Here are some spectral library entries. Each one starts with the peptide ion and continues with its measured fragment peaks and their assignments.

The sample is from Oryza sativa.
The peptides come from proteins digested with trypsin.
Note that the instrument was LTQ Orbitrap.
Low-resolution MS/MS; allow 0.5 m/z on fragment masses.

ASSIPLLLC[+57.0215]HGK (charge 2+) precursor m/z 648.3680
210.13 / 3
228.16 / 3 [b3-H2O]
288.43 / 1
295.28 / 2
296.16 / 3
313.07 / 6
323.34 / 2
331.13 / 3 [a4]
340.56 / 1
341.17 / 8
358.78 / 1
359.41 / 1
374.63 / 2
460.47 / 2
469.21 / 22 [y8++]
501.37 / 8 [y4]
506.31 / 2
512.16 / 2
525.82 / 9 [y9++]
550.16 / 1
551.22 / 2
560.28 / 1
569.18 / 7
576.26 / 1
577.30 / 1
591.49 / 1
594.31 / 1
598.69 / 2
606.57 / 1
612.88 / 3 [y11++]
614.28 / 8 [y5]
617.71 / 2
621.44 / 2
622.71 / 2
626.26 / 1
629.45 / 1
630.39 / 11
631.37 / 3
633.16 / 2
636.61 / 2
637.55 / 2
639.19 / 14 [p-H2O++]
664.23 / 2 [b7-H2O]
689.99 / 2
700.44 / 2
710.01 / 2
726.99 / 3
727.62 / 2
741.66 / 1
756.99 / 3
759.28 / 1
759.96 / 1
777.41 / 2
784.57 / 2
813.93 / 2
840.44 / 3 [y7]
857.34 / 3
858.34 / 2
919.59 / 2 [y8-H2O]
937.40 / 100 [y8]
938.42 / 2 [y8 iso1]
981.46 / 1
1050.46 / 1
1092.31 / 1
Probability correct: 0.99

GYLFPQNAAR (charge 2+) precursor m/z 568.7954
193.24 / 4
199.15 / 1
221.13 / 6 [b2]
240.21 / 1
241.12 / 2
246.23 / 1
258.13 / 2
288.14 / 2
289.05 / 4
328.77 / 6 [y6++]
329.51 / 1
334.00 / 16 [b3]
335.10 / 2
375.38 / 7
388.14 / 1
402.25 / 16 [y7++]
402.92 / 3
405.32 / 12
431.63 / 6
436.10 / 4
440.89 / 2
452.46 / 3
453.16 / 10 [a4]
454.20 / 2
458.89 / 13 [y8++]
460.89 / 1
474.37 / 4
480.96 / 35 [b4]
482.15 / 6 [b4 iso1]
488.25 / 3
489.28 / 7
506.17 / 6
528.16 / 2
542.35 / 2
543.16 / 1
547.25 / 1
551.22 / 6
551.88 / 13
559.64 / 4 [p-H2O++]
560.45 / 69
614.34 / 2
632.35 / 25
633.48 / 3
638.18 / 2
639.10 / 2
656.28 / 100 [y6]
657.38 / 19 [y6 iso1]
694.94 / 2
709.73 / 1
728.05 / 2
733.49 / 17
734.57 / 3
744.52 / 1
745.36 / 1
803.42 / 38 [y7]
804.51 / 11 [y7 iso1]
862.49 / 2
880.42 / 13
881.37 / 1
891.20 / 2
916.42 / 5 [y8]
917.60 / 2 [y8 iso1]
962.58 / 3 [b9]
977.63 / 1
Probability correct: 0.90

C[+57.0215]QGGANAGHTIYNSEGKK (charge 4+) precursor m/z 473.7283
178.11 / 3
181.15 / 3
186.07 / 3
271.98 / 4
278.16 / 3
288.99 / 8 [b2]
331.87 / 8
332.63 / 3
392.84 / 3
393.57 / 3
402.42 / 3
413.36 / 5
427.43 / 3
429.00 / 3
429.71 / 4
435.75 / 4
437.27 / 4
438.03 / 5
442.52 / 6
443.38 / 3
444.33 / 3
449.63 / 3
455.59 / 5
456.44 / 9
460.69 / 31
461.38 / 8 [y4]
462.38 / 6
464.60 / 32
465.27 / 100
509.05 / 3
510.38 / 3
516.15 / 9
516.77 / 8
520.46 / 8 [y9++]
523.94 / 6
525.23 / 11 [b11-H2O++]
526.01 / 3
529.18 / 9
529.86 / 22
534.29 / 6
535.50 / 74 [y16+++]
548.37 / 10 [y5]
549.57 / 3
570.35 / 4
572.47 / 19
580.21 / 5
588.33 / 4 [b6]
589.06 / 10 [y10++]
606.76 / 3
607.47 / 4
608.60 / 3
615.87 / 11 [b12++]
617.62 / 14 [y11++]
644.08 / 3
645.21 / 5
653.04 / 10 [y12++]
662.25 / 3 [y6]
664.21 / 3
672.90 / 8 [b13++]
698.98 / 4
707.58 / 6
709.87 / 6
710.73 / 3
716.19 / 4
Probability correct: 0.99

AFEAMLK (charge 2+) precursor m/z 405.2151
120.04 / 9 [immonium F]
146.97 / 1 [y1]
191.12 / 28 [a2]
219.01 / 28 [b2]
260.27 / 3 [y2]
276.25 / 1
293.19 / 2
348.21 / 2 [b3]
369.71 / 5 [y6++]
389.27 / 2
391.20 / 4 [y3]
395.28 / 29
395.96 / 19 [p-H2O++]
419.07 / 2 [b4]
462.30 / 13 [y4]
491.66 / 3
502.48 / 1
547.35 / 2
550.10 / 1 [b5]
573.34 / 2
581.30 / 2
591.26 / 100 [y5]
603.58 / 2
635.32 / 1
663.22 / 4 [b6]
738.50 / 4 [y6]
Probability correct: 0.99

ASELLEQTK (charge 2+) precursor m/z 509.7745
159.00 / 5 [b2]
175.15 / 4
199.14 / 3
243.21 / 7
248.22 / 15 [y2]
266.17 / 3
270.11 / 17 [b3-H2O]
284.07 / 4
288.17 / 14 [b3]
309.95 / 3
312.20 / 4
330.14 / 4
355.61 / 3
356.33 / 4
358.23 / 9 [y3-H2O]
359.35 / 5
370.66 / 7
371.40 / 20
372.52 / 3
373.30 / 8
376.25 / 30 [y3]
383.26 / 14 [b4-H2O]
401.15 / 33 [b4]
412.71 / 4
416.46 / 4
421.81 / 9 [y7-H2O++]
424.13 / 6
425.20 / 5
430.74 / 13 [y7++]
469.21 / 8
470.39 / 7
474.27 / 13 [y8++]
476.77 / 2
479.31 / 6
486.43 / 14
487.36 / 100
488.33 / 7
492.02 / 29
493.05 / 4
496.16 / 16 [b5-H2O]
500.77 / 65 [p-H2O++]
501.41 / 8
514.08 / 3
572.43 / 13
573.57 / 2
600.52 / 3
618.35 / 93 [y5]
619.39 / 7 [y5 iso1]
625.26 / 6 [b6-H2O]
643.27 / 19 [b6]
670.26 / 3
731.44 / 52 [y6]
732.53 / 7 [y6 iso1]
735.45 / 10
741.56 / 3
753.36 / 4 [b7-H2O]
771.26 / 15 [b7]
784.45 / 4
785.40 / 5
790.47 / 4
854.37 / 5 [b8-H2O]
860.41 / 28 [y7]
872.28 / 23 [b8]
889.43 / 3
Probability correct: 0.99

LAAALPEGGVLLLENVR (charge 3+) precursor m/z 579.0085
213.29 / 11
242.06 / 12
243.29 / 13
253.29 / 11
272.97 / 13
281.20 / 21
282.16 / 11
304.47 / 12
323.28 / 12
326.47 / 26
336.95 / 13
368.30 / 11
373.41 / 14
388.23 / 22 [y3]
399.11 / 14
412.35 / 14
431.28 / 20
433.27 / 14
440.12 / 81 [b10++ or b5]
448.33 / 10
449.18 / 22
464.39 / 12
465.32 / 32
476.78 / 23
490.10 / 18
496.57 / 43 [b11++]
506.41 / 19
517.40 / 79 [y4]
520.75 / 12
532.88 / 15
533.68 / 12
534.33 / 21
535.57 / 14
543.49 / 12
545.45 / 25
550.23 / 34
551.42 / 62
553.43 / 28 [b12++]
554.29 / 18
560.54 / 19
561.31 / 15
562.03 / 15
567.27 / 20
570.13 / 17
609.70 / 37 [b13++]
612.43 / 14 [y5-H2O]
630.41 / 100 [y5]
648.56 / 26 [y12++ or b7-H2O]
666.29 / 12 [b7]
674.24 / 31 [b14++]
705.08 / 20 [y13++]
714.45 / 10
743.68 / 32 [y6]
775.81 / 97 [y15++]
779.18 / 32
780.60 / 76 [b9]
782.00 / 14
849.98 / 12
856.51 / 34 [y7]
908.44 / 13
941.49 / 24
992.65 / 21 [b11]
1105.26 / 24
1106.05 / 17
Probability correct: 0.99